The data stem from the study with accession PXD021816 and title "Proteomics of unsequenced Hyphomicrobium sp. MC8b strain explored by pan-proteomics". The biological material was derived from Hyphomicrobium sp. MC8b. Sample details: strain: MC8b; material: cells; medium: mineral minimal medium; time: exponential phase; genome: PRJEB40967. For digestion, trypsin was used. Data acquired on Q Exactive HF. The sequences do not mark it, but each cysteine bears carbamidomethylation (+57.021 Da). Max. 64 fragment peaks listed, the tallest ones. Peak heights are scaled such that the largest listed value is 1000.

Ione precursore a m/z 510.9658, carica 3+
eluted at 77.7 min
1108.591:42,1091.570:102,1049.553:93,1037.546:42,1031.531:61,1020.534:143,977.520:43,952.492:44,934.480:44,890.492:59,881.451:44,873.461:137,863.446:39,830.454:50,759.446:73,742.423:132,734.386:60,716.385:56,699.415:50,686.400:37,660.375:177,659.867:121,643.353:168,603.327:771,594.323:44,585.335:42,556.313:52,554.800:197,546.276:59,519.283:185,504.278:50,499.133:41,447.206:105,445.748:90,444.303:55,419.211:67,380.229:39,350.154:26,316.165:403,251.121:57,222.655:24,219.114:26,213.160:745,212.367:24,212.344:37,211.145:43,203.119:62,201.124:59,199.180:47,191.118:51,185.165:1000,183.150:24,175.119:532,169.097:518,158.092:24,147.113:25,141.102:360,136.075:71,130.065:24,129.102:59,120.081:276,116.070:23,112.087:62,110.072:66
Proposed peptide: VLIPAFMVSELRR
Assignment confidence: 0.99
Lower-ranked matches: nothing close
Modified residues: none
Elemental formula: C70H119N19O17S
Calculated mass: 1529.8752 Da
Backbone bonds with an ion: 9 of 12
Protein match: Flagellar biosynthetic protein FliP (fliP, U3GKR0)
Precursor neutral mass: 1529.876 Da
Assigned peaks:
a2 185.165
y10(2+) 603.327
b2 213.160
y1 175.119
int(PA) 169.097
int(PAF) 316.165
int(PA-CO) 141.102
F immonium 120.081
y9(2+) 554.800
y8(2+) 519.283
y5 660.375
y5-NH3 643.353
y8-NH3 1020.534
y7-NH3 873.461
y6-NH3 742.423
y11(2+) 659.867
int(PAFM) 447.206
y9-NH3 1091.570
y7(2+) 445.748
y6 759.446
R-NH3 immonium 112.087
int(PAFMV) 546.276
y7 890.492
y3 444.303
y4-NH3 556.313
int(AF-CO) 191.118
y10-H2O(2+) 594.323
int(IP) 211.145
y9 1108.591
y8 1037.546
y6(2+) 380.229
int(AFM) 350.154
int(AF) 219.114
int(IP-CO) 183.150
y1-NH3 158.092
y3(2+) 222.655